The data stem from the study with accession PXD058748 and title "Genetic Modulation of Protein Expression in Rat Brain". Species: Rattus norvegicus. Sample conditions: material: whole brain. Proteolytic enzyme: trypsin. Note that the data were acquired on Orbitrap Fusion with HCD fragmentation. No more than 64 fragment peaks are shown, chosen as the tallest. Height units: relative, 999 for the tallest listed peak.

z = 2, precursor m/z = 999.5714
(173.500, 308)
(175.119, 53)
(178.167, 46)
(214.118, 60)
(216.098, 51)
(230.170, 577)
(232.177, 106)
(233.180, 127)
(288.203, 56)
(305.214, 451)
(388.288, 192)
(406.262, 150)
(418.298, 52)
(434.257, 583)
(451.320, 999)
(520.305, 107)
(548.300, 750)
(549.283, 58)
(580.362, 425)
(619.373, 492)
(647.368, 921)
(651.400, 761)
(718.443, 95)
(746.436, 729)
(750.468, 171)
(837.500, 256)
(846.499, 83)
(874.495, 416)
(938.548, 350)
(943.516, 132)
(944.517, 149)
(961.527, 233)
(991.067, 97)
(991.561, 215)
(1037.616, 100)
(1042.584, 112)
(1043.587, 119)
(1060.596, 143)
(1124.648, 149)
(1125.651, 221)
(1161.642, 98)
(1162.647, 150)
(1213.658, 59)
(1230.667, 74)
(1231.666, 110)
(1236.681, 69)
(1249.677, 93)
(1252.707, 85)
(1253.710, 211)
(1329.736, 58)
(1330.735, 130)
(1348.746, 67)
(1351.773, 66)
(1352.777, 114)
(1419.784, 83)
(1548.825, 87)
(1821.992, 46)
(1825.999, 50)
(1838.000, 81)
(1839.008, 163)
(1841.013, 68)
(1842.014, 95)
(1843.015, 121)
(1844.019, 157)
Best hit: (+304.21)-ENVVQSVTSVAEK(+304.21)
Confidence: 99%
Not ruled out: n/a
Modified residues: a TMTpro tag on the N-terminus and a TMTpro tag on K13
Chemical formula: C74[13C]14H150N18[15N]4O29
Monoisotopic mass: 1997.1290 Da
Cleavages seen: 12 of 12
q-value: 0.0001
From protein: Gamma-synuclein (Sncg, A0ABK0M4K4)
Protein positions: 105-117
Protein's organism: Rattus norvegicus
Fragment annotation:
(173.500, 308) "?"
(175.119, 53) "?"
(178.167, 46) "?"
(214.118, 60) "int. NV"
(216.098, 51) "int. QS"
(230.170, 577) "?"
(232.177, 106) "?"
(233.180, 127) "?"
(288.203, 56) "?"
(305.214, 451) "intact tag"
(388.288, 192) "?"
(406.262, 150) "a1"
(418.298, 52) "?"
(434.257, 583) "b1"
(451.320, 999) "y1"
(520.305, 107) "a2"
(548.300, 750) "b2"
(549.283, 58) "?"
(580.362, 425) "y2"
(619.373, 492) "a3"
(647.368, 921) "b3"
(651.400, 761) "y3"
(718.443, 95) "a4"
(746.436, 729) "b4"
(750.468, 171) "y4"
(837.500, 256) "y5"
(846.499, 83) "a5"
(874.495, 416) "b5"
(938.548, 350) "y6"
(943.516, 132) "b6-H2O"
(944.517, 149) "b6-H2O isotope"
(961.527, 233) "b6"
(991.067, 97) "parent-NH3^2"
(991.561, 215) "parent-NH3^2 isotope"
(1037.616, 100) "y7"
(1042.584, 112) "b7-H2O"
(1043.587, 119) "b7-H2O isotope"
(1060.596, 143) "b7"
(1124.648, 149) "y8"
(1125.651, 221) "?"
(1161.642, 98) "b8"
(1162.647, 150) "?"
(1213.658, 59) "?"
(1230.667, 74) "b9-H2O"
(1231.666, 110) "b9-H2O isotope"
(1236.681, 69) "?"
(1249.677, 93) "?"
(1252.707, 85) "y9"
(1253.710, 211) "?"
(1329.736, 58) "b10-H2O"
(1330.735, 130) "?"
(1348.746, 67) "?"
(1351.773, 66) "y10"
(1352.777, 114) "?"
(1419.784, 83) "?"
(1548.825, 87) "?"
(1821.992, 46) "?"
(1825.999, 50) "?"
(1838.000, 81) "?"
(1839.008, 163) "?"
(1841.013, 68) "?"
(1842.014, 95) "?"
(1843.015, 121) "?"
(1844.019, 157) "?"